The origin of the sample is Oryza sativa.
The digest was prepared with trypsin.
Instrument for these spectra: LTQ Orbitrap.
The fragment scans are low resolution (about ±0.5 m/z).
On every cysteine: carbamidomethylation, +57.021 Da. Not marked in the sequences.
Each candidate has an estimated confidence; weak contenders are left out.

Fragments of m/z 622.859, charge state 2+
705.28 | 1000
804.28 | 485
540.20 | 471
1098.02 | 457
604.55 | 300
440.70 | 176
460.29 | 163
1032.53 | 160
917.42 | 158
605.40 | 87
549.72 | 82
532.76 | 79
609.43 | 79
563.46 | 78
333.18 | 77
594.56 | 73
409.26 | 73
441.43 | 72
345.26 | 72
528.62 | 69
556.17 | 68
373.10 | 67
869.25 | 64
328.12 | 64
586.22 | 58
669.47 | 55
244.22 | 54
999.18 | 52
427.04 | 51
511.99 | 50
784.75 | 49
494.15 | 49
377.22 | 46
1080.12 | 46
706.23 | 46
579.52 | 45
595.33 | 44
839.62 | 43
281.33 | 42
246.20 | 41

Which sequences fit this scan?
VIDLVSSADVVK
Probability correct: 0.99
Other contenders: -

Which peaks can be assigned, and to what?
246.20 y2; 345.26 y3; 460.29 y4; 540.20 b5; 609.43 b6-H2O; 705.28 y7; 706.23 y7 isotope; 804.28 y8; 917.42 y9; 1032.53 y10

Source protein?
Small ribosomal subunit protein uS10 (RPS20, P35686), residues 97 to 108.

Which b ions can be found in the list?
b5.

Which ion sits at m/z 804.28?
The annotation at m/z 804.28 is y8, which stands for the last 8 residues (VSSADVVK), charge 1+.